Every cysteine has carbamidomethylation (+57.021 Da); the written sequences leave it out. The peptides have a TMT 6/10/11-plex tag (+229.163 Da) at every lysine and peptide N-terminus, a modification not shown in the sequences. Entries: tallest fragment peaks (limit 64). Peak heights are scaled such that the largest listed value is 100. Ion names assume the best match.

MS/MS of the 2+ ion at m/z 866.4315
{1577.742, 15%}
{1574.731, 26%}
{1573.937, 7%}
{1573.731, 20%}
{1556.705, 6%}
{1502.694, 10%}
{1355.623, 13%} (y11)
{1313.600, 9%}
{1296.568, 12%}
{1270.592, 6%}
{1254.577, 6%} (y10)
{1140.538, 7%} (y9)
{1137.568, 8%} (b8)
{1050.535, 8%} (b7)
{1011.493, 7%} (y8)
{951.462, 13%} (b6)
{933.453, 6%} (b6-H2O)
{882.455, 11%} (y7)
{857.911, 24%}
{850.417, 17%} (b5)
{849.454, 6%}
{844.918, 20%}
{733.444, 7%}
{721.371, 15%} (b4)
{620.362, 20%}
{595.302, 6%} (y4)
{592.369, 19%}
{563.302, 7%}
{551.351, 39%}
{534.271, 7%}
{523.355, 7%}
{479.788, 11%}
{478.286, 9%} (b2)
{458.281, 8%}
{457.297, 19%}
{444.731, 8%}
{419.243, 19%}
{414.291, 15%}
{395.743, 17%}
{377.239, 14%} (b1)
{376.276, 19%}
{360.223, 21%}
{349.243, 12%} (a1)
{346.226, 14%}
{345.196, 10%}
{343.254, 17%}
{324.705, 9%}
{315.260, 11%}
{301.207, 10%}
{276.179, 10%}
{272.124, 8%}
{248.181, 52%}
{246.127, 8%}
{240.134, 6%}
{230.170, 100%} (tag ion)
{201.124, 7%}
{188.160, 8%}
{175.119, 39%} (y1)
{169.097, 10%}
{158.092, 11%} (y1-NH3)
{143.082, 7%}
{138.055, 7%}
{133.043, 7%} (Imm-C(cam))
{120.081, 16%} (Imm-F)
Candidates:
1. FTNEETVSFCLR (prob. 99%)
Modified residues: only the fixed ones
Molecular formula: C73[13C]4H119N18[15N]O24S
Precursor mass error: -0.9 ppm
Intensity explained: 35%
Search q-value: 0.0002
Protein: CYFIP-related Rac1 interactor B (CYRIB, Q9NUQ9)
Protein positions: 244-255
Species: Homo sapiens
Neutral mass: 1730.848 Da

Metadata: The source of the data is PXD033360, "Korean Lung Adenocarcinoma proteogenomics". Organism of origin: Homo sapiens. Sample details: material: lung tissue; clinical group: never-smoker lung adenocarcinoma without EGFR or ALK alteration; extract: tryptic peptides, high-pH reversed-phase fraction, global proteome; fraction: 17. Digestion was done with trypsin. Acquisition: HCD on Q Exactive.